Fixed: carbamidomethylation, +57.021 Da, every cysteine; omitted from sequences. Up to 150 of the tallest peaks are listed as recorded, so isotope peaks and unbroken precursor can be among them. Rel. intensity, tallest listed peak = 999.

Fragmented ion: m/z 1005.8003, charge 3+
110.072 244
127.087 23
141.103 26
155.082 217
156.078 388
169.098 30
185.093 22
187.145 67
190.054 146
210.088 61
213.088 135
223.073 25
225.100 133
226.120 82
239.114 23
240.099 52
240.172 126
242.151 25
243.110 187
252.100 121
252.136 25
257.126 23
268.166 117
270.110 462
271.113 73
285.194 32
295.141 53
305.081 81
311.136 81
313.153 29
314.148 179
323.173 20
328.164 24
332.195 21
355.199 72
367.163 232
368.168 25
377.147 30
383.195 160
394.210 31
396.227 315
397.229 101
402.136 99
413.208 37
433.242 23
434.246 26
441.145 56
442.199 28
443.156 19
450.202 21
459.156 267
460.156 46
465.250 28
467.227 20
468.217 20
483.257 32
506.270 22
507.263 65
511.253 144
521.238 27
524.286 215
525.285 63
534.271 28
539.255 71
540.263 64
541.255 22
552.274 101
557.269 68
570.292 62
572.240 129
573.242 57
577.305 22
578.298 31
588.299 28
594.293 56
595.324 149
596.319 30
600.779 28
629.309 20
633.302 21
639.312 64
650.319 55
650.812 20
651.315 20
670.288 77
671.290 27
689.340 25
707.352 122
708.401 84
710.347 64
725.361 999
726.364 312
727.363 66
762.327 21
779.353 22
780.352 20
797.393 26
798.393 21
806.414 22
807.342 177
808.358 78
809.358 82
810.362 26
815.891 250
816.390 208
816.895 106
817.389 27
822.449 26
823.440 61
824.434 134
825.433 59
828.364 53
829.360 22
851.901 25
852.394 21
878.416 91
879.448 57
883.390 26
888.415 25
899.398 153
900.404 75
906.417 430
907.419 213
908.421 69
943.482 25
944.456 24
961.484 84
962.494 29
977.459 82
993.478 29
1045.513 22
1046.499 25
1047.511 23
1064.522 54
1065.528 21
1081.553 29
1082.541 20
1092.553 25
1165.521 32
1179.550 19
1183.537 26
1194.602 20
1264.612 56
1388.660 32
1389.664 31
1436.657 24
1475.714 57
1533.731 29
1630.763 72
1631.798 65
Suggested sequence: [Acetyl]-M[Oxidation]DPGLQQALNGMAPPGDTAMHVPAGSVASH (prob. 0.99)
Monoisotopic mass: 3014.3685 Da
Bonds covered: 19 of 29
From protein: Tumor necrosis factor ligand superfamily member 8 (TNFSF8, P32971)
Location: 1-30
Measured neutral mass: 3014.379 Da
Residues the ladder does not order: L9-G11, M12-A13, G16-D17, T18-M20, P23-A24, G25-V27
Peak assignments: 725.361 y8 | 270.110 int DPG | 156.078 y1 | 396.227 int PGLQ | 726.364 y8 isotope | 459.156 b4 | 815.891 y17^2+ | 110.072 immonium H | 367.163 int PPGD | 155.082 int PG | 524.286 int PGLQQ | 816.390 y17^2+ isotope | 243.110 y2 | 314.148 y3 | 383.195 int DPGL | 899.398 b8 | 595.324 int PGLQQA | 190.054 b1 | 213.088 int DP | 824.434 y9 | 225.100 y2-18 | 572.240 b5 | 707.352 y8-18 | 268.166 int PGL | 816.895 y17^2+ 2nd isotope | 397.229 int PGLQ isotope | 402.136 b3 | 961.484 y10 | 226.120 int PAG | 305.081 b2 | 900.404 b8 isotope | 271.113 int DPG isotope | 1630.763 y17 | 539.255 y6-18 | 557.269 y6 | 727.363 y8 2nd isotope | 525.285 int PGLQQ isotope | 825.433 y9 isotope | 573.242 b5 isotope | 1264.612 y13 | 441.145 b4-18 | 828.364 b7 | 460.156 b4 isotope | 483.257 int PAGSVA | 1165.521 b11-18 | 169.098 int AP | 313.153 int PAGS | 1533.731 y16 | 962.494 y10 isotope | 442.199 int PGDTA | 817.389 y17^2+ 3rd isotope | 1183.537 b11 | 141.103 int AP-28 | 252.136 int PPG | 242.151 int LQ | 368.168 int PPGD isotope | 943.482 y10-18 | 1436.657 y15 | 328.164 int QQA | 127.087 int PG-28 | 257.126 int QQ | 185.093 int DP-28 | 806.414 y9-18 | 323.173 int APPG

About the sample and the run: This sample is of Homo sapiens origin. Ions fragmented via HCD.